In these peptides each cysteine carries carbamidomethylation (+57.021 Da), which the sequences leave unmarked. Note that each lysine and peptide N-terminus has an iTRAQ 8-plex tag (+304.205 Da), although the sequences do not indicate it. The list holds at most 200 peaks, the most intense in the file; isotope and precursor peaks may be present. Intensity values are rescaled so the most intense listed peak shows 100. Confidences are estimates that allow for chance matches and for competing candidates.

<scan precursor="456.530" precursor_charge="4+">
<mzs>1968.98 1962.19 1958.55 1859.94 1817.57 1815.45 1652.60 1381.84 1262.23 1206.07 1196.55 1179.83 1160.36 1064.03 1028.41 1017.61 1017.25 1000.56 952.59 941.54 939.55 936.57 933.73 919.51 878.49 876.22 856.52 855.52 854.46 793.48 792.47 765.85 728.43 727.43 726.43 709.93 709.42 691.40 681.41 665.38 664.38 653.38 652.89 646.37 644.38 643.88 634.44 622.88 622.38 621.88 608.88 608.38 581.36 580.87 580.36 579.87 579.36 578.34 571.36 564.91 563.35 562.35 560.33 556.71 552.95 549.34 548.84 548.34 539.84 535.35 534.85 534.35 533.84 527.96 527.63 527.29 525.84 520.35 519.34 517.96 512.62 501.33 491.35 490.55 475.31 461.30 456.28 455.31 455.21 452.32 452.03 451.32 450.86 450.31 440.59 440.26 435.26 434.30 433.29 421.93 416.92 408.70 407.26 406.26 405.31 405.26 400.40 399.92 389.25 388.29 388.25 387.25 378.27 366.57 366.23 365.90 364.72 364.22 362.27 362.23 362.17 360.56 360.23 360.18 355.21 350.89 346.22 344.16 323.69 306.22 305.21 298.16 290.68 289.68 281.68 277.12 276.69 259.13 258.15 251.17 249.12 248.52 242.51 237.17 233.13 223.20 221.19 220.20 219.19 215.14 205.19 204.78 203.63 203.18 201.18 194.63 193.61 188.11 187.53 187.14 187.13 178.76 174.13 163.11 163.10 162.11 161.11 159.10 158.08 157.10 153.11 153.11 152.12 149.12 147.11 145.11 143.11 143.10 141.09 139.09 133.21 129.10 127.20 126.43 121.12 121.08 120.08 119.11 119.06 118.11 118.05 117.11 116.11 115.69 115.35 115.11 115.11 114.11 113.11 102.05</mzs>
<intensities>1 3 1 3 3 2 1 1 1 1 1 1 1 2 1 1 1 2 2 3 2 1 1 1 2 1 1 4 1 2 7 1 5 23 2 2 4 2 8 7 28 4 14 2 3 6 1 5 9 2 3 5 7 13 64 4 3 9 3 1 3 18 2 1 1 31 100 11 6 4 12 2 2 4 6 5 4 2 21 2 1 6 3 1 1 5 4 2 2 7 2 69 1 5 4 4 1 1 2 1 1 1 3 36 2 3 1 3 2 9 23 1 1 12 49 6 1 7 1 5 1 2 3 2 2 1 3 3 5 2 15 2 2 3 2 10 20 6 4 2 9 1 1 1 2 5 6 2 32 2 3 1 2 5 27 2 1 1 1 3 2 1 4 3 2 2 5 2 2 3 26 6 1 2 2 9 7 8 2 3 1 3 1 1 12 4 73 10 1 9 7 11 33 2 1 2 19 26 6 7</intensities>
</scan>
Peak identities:
451.32 y1
664.38 y3
548.84 y4²⁺
366.23 y4³⁺
727.43 b3
580.36 b4²⁺
433.29 y1-H2O
548.34 y2-NH3
646.37 y3-H2O
501.33 b2-H3PO4
709.42 b3-H2O
665.38 y3 13C
728.43 b3 13C
Sequence: T(+79.97)LQKVNK
Confidence in the match: confident
Other contenders: none in contention
Chemical formula: C57[13C]21H140N20[15N]3O23P
Neutral mass: 1822.091 Da

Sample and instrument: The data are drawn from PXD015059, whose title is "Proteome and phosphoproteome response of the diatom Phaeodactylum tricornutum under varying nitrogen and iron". In terms of species, the sample is from Phaeodactylum tricornutum. Experimental condition: material: cells; fraction: fraction 3. Data were collected on LTQ Orbitrap Velos. Expect fragment mass errors of up to 0.5 m/z.